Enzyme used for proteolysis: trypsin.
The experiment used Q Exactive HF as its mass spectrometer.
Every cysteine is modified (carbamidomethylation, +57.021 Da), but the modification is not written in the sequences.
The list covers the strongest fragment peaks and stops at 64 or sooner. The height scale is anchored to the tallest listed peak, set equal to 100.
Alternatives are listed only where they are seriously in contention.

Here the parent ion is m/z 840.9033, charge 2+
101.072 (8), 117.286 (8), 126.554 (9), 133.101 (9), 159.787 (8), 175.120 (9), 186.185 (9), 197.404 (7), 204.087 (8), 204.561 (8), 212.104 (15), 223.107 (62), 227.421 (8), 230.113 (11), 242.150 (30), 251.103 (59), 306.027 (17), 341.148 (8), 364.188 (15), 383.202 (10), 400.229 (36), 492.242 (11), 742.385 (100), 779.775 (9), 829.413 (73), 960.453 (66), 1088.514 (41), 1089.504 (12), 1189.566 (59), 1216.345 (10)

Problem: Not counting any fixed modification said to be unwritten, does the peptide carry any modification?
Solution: Nope.

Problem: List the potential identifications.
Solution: SYLQTQMSPGSTPQR
Probability correct: 0.99
Other contenders: none found

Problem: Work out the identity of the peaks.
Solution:
y1: 175.120
y3: 400.229
y7: 742.385
y8: 829.413
y9: 960.453
y10: 1088.514
y11: 1189.566
b2: 251.103
b3: 364.188
b4: 492.242
y3-NH3: 383.202
a2: 223.107
internal QT-H2O: 212.104
internal QT: 230.113
internal LQ: 242.150
imm Q: 101.072

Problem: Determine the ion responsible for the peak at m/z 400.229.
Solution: For m/z 400.229, the assignment is y3: the last 3 residues (PQR), charge 1+.